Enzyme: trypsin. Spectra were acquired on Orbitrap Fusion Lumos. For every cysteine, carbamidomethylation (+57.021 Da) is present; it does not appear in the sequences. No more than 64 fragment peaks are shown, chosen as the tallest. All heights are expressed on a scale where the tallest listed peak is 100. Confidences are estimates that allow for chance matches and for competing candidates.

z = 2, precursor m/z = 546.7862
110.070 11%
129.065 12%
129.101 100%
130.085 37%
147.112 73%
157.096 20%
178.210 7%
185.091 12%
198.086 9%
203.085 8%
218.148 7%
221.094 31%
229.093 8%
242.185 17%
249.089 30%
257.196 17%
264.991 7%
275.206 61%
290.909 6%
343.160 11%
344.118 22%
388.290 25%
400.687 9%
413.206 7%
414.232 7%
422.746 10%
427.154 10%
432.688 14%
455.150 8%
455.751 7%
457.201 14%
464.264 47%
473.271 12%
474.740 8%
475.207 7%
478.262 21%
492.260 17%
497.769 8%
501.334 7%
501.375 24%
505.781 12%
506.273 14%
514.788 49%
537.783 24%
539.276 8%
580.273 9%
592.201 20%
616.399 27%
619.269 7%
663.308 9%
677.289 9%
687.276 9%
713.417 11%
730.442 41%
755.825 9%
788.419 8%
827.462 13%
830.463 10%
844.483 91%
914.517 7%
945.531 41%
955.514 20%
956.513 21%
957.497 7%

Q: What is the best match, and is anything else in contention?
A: M[Oxidation]TNNDILKK
Chance of being right: 0.99
Next best: none close

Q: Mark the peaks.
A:
- 147.112: y_1
- 275.206: y_2
- 388.290: y_3
- 501.375: y_4
- 616.399: y_5
- 730.442: y_6
- 844.483: y_7
- 422.746: y_7++
- 945.531: y_8
- 473.271: y_8++
- 249.089: b_2
- 592.201: b_5
- 129.101: y_1-H2O
- 130.085: y_1-NH3
- 257.196: y_2-H2O
- 713.417: y_6-NH3
- 827.462: y_7-NH3
- 414.232: y_7-NH3++
- 464.264: y_8-H2O++
- 185.091: b_2-CH4SO
- 687.276: b_6-H2O
- 221.094: a_2
- 514.788: prec-CH4SO++
- 537.783: prec-H2O++
- 229.093: NN internal
- 242.185: LK internal
- 343.160: NDI internal
- 344.118: NND internal
- 457.201: NNDI internal

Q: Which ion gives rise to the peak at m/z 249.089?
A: The ion at m/z 249.089 is b_2, corresponding to the first 2 residues (MT), charge 1+.